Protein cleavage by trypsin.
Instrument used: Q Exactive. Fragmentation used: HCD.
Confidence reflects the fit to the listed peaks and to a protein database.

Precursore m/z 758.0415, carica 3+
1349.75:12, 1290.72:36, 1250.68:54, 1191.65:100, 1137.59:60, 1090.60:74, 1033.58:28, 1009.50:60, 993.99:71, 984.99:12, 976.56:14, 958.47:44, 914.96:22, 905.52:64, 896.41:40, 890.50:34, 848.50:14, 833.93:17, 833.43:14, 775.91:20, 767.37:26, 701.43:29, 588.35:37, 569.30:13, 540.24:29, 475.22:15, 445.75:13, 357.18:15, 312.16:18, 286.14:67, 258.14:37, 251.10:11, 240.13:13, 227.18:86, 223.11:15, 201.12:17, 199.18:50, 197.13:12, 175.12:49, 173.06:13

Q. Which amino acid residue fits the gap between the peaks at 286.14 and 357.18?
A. gap=71.04; residue=alanine (A); residue mass=71.04

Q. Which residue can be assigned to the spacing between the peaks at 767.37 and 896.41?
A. The gap is 129.04, which matches glutamate (E), residue mass 129.04.

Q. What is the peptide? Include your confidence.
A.
1) DGIASYDNSVIKIENISYDR (0.99)

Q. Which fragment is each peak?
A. 993.99 = y_17++, 286.14 = b_3, 1137.59 = y_9, 1009.50 = y_8, 1250.68 = y_10, 175.12 = y_1, 958.47 = y_16++, 896.41 = y_7, 258.14 = a_3, 540.24 = y_4, 767.37 = y_6, 914.96 = y_15++, 775.91 = y_13++, 201.12 = IS internal, 833.93 = y_14++ 13C, 223.11 = SY-CO internal, 357.18 = b_4, 833.43 = y_14++, 173.06 = b_2, 569.30 = y_9++, 1349.75 = y_11, 984.99 = y_17-H2O++, 251.10 = SY internal

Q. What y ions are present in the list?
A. y1, y4, y6, y7, y8, y9, y10, y11, y13, y14, y15, y16 and y17.